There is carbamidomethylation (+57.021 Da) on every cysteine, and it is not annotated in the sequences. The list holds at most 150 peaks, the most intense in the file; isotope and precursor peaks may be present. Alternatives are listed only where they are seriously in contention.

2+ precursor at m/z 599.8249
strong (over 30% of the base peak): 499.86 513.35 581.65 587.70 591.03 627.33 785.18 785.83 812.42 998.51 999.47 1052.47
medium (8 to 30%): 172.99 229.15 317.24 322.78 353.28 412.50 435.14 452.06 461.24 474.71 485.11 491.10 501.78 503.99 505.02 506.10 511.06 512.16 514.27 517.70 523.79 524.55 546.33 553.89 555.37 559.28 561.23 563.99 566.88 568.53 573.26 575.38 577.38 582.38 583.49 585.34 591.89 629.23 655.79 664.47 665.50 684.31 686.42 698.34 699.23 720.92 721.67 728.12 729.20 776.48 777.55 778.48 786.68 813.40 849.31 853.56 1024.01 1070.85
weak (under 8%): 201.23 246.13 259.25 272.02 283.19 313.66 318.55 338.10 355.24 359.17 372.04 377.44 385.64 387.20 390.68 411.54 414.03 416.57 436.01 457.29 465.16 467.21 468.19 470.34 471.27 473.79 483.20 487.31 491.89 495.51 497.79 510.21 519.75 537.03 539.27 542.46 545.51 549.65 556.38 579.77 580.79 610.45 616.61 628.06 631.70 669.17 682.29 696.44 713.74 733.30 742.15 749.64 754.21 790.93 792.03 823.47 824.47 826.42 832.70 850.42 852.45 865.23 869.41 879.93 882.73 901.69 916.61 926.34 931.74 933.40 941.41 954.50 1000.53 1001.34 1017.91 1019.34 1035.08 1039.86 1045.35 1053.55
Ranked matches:
1. SIGENANPVAVK | almost certain
Chemical formula: C51H87N15O18 | Monoisotopic mass: 1197.6354 Da | Precursor error: -0.1 ppm | Intensity explained: 29% | Precursor neutral mass: 1197.635 Da
Explained peaks: y2 +VK 246.13; y3 +A 317.24; y5 +PV 513.35; y6 +N 627.33; y7 +A 698.34; y8 +N 812.42; y9 +E 941.41; y10 +G 998.51; y10++ 499.86; b4 387.20; b7 +NAN 686.42; b11 1052.47; y2-NH3 229.15; b5-H2O 483.20; a4 359.17; precursor-H2O++ 591.03; y5 M+1 514.27; y8 M+1 813.40; y10 M+1 999.47; b11 M+1 1053.55

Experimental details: organism=Ceratopteris richardii. The digest was prepared with trypsin. Data were collected on Orbitrap Fusion. The fragment scans are low resolution (about ±0.5 m/z).